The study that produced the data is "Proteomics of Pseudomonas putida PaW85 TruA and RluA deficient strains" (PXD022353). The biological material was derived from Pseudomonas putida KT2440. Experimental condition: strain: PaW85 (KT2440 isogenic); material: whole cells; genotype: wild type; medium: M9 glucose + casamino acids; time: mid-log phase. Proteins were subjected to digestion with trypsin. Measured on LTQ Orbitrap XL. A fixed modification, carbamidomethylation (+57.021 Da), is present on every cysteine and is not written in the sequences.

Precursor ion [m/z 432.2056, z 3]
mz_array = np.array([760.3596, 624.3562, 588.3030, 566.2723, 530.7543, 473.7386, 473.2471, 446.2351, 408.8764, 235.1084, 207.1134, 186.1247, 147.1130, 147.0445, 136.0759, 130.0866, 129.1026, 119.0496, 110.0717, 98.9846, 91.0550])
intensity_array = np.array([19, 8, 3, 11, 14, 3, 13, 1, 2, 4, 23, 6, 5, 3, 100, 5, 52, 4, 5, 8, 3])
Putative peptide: YADGKGDAANNAK - 99%
Calculated monoisotopic mass: 1293.5949 Da
Bonds covered: 7 of 12
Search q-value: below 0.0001
Protein: dITP/XTP pyrophosphatase (PP_5100, Q88CT0)
Residues: 90-102
Organism: Pseudomonas putida
Neutral mass: 1293.595 Da
Fragment annotation: 129.1026 is y1-H2O; 130.0866 is y1-NH3; 136.0759 is imm. Y; 147.1130 is y1; 186.1247 is int(GK); 207.1134 is a2; 235.1084 is b2; 446.2351 is y4; 473.2471 is y10(2+); 530.7543 is y11(2+); 566.2723 is y12(2+); 588.3030 is y6; 760.3596 is y8